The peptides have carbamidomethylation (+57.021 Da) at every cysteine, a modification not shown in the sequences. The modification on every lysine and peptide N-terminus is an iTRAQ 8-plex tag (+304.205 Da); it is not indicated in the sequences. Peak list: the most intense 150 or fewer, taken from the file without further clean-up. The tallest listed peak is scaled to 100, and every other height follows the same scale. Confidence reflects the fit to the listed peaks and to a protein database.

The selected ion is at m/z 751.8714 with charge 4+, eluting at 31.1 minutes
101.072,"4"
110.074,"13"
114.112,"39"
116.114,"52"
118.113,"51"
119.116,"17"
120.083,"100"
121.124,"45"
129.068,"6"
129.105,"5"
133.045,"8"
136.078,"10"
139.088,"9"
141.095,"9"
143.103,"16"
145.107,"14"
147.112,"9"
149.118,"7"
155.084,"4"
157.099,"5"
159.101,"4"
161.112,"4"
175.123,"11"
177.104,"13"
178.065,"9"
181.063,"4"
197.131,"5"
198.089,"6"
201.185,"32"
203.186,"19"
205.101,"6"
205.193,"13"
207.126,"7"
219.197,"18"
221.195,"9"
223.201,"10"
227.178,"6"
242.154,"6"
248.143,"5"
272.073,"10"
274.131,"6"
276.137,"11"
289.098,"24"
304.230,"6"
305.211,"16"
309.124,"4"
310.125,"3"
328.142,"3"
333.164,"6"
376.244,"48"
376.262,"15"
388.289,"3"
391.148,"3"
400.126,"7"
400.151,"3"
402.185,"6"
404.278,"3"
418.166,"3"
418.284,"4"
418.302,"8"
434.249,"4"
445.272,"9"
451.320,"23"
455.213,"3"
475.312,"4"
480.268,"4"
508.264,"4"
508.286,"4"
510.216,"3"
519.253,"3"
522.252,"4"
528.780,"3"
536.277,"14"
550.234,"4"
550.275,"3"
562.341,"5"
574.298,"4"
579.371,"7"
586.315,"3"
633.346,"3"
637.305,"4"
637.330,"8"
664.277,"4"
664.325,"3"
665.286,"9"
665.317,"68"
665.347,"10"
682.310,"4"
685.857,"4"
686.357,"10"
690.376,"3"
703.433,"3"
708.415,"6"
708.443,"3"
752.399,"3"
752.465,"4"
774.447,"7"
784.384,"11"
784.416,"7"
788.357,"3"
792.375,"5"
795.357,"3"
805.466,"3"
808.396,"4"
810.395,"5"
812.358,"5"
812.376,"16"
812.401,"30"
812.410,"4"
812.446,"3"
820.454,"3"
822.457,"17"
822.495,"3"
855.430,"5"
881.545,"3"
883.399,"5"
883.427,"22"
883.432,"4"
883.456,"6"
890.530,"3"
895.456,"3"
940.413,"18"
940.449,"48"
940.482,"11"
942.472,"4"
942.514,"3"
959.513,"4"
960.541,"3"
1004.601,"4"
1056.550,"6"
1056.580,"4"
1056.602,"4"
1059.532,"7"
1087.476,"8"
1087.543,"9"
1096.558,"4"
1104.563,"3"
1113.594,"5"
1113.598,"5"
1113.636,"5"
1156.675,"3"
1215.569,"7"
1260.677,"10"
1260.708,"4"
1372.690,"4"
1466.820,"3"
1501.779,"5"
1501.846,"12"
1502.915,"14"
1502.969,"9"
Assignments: 451.32: y(1) +K, 579.37: y(2) +Q, 708.42: y(3) +E, 822.46: y(4) +N, 959.51: y(5) +H, 480.27: y(5)++, 1056.58: y(6) +P, 528.78: y(6)++, 1113.59: y(7) +G, 1260.68: y(8) +F, 1501.78: y(10) +IQ, 895.46: y(12)++ +CQ, 376.24: b(1) +A, 536.28: b(2) +C, 665.32: b(3) +E, 812.40: b(4) +F, 883.43: b(5) +A, 940.45: b(6) +G, 1215.57: b(8) +FQ, 562.34: y(2)-NH3, 942.47: y(5)-NH3, 1096.56: y(7)-NH3, 685.86: y(9)-H2O++, 686.36: y(9)-NH3++, 508.29: a(2), 637.33: a(3), 855.43: a(5), 110.07: Imm-H, 305.21: intact tag, 114.11: reporter ion, 116.11: reporter ion, 118.11: reporter ion, 119.12: reporter ion
Putative IDs:
- ACEFAGFQCQIQFGPHNEQK	99%
Modifications: only the fixed ones | Theoretical neutral mass: 3003.4581 Da | Precursor mass error: -0.5 ppm | Explained intensity: 38% | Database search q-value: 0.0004 | Protein: Talin 1 (TLN1, A0ABI7X3Y4) | Residues: 235-254 | Residues the ladder does not order: F7-Q8, C9-Q10, I11-Q12

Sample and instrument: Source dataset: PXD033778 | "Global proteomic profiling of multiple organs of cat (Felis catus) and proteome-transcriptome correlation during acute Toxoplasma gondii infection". Organism: Felis catus. The sample: time: 7 days post-infection. Cleavage enzyme: trypsin. Note that the instrument was TripleTOF 5600.